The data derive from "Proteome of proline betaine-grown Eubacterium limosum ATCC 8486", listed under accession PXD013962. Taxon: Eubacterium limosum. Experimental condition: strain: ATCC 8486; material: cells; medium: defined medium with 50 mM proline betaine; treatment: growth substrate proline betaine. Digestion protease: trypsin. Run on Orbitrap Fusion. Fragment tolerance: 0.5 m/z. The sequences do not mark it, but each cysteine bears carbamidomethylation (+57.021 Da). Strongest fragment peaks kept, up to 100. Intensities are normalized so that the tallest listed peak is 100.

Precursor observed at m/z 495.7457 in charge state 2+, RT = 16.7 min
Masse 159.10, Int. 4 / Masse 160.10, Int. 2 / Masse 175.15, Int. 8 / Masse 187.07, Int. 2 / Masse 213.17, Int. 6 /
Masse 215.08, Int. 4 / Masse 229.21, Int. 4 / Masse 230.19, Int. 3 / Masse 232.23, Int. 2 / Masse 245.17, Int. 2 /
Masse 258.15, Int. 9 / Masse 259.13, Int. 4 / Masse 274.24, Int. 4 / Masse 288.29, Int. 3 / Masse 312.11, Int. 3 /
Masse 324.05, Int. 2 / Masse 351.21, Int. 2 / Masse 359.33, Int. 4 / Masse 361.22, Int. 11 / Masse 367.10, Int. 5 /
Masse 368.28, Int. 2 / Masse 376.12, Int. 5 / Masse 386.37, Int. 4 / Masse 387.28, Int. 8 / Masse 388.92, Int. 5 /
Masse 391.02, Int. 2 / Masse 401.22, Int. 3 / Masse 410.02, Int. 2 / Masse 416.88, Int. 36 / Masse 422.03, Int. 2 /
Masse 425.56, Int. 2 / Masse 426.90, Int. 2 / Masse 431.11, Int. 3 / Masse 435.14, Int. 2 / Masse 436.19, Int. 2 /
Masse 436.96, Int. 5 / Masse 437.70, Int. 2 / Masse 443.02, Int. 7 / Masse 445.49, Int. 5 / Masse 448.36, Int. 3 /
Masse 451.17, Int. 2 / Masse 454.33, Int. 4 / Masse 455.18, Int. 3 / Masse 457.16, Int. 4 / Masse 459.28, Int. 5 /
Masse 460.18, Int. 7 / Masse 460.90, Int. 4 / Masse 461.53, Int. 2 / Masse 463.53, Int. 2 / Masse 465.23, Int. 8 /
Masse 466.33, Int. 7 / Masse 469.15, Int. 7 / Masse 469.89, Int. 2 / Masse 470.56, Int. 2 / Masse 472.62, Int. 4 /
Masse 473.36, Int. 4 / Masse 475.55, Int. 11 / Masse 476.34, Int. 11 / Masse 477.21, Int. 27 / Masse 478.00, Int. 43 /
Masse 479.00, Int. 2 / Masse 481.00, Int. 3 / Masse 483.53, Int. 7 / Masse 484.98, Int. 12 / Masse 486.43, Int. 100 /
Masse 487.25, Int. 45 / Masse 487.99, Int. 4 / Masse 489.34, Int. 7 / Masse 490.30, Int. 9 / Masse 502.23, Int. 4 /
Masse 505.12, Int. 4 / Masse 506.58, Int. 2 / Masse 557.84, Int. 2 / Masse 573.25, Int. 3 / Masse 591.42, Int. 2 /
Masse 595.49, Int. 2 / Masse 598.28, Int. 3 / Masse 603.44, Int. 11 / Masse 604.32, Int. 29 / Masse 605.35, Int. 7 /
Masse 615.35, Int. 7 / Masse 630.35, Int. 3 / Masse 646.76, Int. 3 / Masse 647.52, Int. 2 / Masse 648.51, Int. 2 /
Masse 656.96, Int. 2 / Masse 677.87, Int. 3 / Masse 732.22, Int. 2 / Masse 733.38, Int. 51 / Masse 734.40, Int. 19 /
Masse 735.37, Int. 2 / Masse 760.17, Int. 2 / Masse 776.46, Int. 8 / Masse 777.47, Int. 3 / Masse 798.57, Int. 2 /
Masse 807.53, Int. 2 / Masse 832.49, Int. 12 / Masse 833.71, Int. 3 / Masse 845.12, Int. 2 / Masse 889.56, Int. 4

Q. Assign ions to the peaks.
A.
175.15,y1
274.24,y2
361.22,y3
489.34,y4
604.32,y5
733.38,y6
832.49,y7
416.88,y7++
889.56,y8
159.10,b2
258.15,b3
387.28,b4
502.23,b5
630.35,b6
486.43,precursor-H2O++
605.35,y5 13C
734.40,y6 13C

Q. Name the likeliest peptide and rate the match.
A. TGVEDQSVR
Est. probability: 99%

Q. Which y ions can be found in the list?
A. y1, y2, y3, y4, y5, y6, y7 and y8.